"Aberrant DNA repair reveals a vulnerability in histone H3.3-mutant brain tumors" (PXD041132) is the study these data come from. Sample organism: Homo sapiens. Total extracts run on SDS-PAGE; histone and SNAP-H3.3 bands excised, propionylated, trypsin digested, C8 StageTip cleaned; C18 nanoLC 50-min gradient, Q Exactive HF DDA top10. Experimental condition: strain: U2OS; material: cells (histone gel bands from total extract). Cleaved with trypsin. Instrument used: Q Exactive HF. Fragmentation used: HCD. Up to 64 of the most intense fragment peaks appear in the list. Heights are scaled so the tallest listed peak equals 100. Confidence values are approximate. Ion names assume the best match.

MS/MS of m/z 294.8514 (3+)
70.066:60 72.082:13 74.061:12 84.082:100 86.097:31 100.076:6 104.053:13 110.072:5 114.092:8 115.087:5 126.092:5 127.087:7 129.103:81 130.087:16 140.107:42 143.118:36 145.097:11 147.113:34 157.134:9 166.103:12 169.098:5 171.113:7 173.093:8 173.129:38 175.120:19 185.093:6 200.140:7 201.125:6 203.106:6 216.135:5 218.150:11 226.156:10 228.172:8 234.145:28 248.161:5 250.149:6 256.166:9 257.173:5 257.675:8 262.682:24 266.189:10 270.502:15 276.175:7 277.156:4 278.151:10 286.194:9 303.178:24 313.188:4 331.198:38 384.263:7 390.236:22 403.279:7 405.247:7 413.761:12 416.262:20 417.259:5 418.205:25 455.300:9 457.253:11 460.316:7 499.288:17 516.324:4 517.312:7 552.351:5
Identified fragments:
y1 147.113
y1(2+) 74.061
y2 234.145
y3 331.198
y3(2+) 166.103
y5 499.288
y5(2+) 250.149
b2 256.166
b3 384.263
b5 552.351
y1-18 129.103
y1-17 130.087
y2-18 216.135
y3-18 313.188
a1 157.134
a2 228.172
imm P 70.066
imm K-17 84.082
Hits: {"K[+56.0262]AKPAPSK": "favoured", "KAK[+56.0262]PAPSK": "outside chance"}
Too few site-determining ions to place the modification firmly.
Organism: Homo sapiens